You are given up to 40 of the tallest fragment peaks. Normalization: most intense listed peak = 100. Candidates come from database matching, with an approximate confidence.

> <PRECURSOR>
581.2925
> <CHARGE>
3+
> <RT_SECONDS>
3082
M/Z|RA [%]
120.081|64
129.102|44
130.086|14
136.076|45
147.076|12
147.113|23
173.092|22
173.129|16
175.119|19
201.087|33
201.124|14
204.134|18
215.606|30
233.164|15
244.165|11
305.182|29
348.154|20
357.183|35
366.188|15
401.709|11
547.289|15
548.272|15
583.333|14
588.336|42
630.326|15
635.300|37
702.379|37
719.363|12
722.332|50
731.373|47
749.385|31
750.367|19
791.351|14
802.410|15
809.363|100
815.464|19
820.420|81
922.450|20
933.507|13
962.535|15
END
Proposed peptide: KGVDFTTALSSSNETGK
Certainty: 99%
Next best: -
PTMs: none
Calculated monoisotopic mass: 1740.8530 Da
Precursor mass error: +1.5 ppm
Bond coverage: 10 of 16
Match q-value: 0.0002
Assigned peaks:
mz,ion
147.113,y1 +K
204.134,y2 +G
305.182,y3 +T
548.272,y5 +NE
635.300,y6 +S
722.332,y7 +S
809.363,y8 +S
922.450,y9 +L
547.289,b5
749.385,b7 +TT
820.420,b8 +A
933.507,b9 +L
129.102,y1-H2O
130.086,y1-NH3
791.351,y8-H2O
630.326,b6-H2O
731.373,b7-H2O
366.188,b7-H2O(2+)
802.410,b8-H2O
401.709,b8-H2O(2+)
173.092,internal TA
173.129,internal LS-CO
201.124,internal LS
120.081,F immonium

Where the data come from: The protein sample was treated with trypsin for digestion. Setup: Q Exactive HF-X, HCD.